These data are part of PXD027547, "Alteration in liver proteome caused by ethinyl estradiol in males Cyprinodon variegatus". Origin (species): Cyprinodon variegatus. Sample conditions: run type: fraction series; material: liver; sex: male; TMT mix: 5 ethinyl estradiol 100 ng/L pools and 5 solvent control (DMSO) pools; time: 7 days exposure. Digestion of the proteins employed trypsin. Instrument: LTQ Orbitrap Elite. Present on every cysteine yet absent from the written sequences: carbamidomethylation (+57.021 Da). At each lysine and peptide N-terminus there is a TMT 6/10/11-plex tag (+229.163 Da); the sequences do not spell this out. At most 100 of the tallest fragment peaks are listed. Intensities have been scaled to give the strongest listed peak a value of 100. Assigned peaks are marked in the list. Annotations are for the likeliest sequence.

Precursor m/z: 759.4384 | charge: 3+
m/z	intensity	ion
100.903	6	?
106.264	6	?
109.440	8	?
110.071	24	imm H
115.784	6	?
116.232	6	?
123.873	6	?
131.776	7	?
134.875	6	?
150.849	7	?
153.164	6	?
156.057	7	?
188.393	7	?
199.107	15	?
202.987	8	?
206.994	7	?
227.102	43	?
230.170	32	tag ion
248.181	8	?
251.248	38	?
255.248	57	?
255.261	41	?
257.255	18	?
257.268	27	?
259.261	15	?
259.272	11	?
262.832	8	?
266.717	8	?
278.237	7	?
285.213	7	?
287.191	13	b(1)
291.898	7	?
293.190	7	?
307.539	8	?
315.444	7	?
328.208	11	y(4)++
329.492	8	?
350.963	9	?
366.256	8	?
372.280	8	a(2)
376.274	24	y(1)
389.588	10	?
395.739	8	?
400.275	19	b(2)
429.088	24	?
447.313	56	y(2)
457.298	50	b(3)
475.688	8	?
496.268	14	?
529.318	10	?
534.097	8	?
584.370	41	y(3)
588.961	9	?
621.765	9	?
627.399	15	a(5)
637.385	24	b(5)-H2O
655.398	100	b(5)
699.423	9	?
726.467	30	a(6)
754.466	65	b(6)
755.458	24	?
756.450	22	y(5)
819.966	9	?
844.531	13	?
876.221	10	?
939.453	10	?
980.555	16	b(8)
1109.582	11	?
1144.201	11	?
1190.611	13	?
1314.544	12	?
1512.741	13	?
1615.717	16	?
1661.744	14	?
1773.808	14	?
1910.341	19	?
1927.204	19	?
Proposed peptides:
#1 GLGPTVPELGAEGLTAHAK, 0.99
Modifications: only the fixed ones | Formula: C96[13C]8H172N24[15N]2O30 | Protein match: Isochorismatase domain containing 2 (A0A3Q2FC95) | Position in protein: 42-60 | Taxon: Cyprinodon variegatus | Precursor neutral mass: 2275.293 Da | Order taken from the database: P4-T5, P7-E8, L9-L14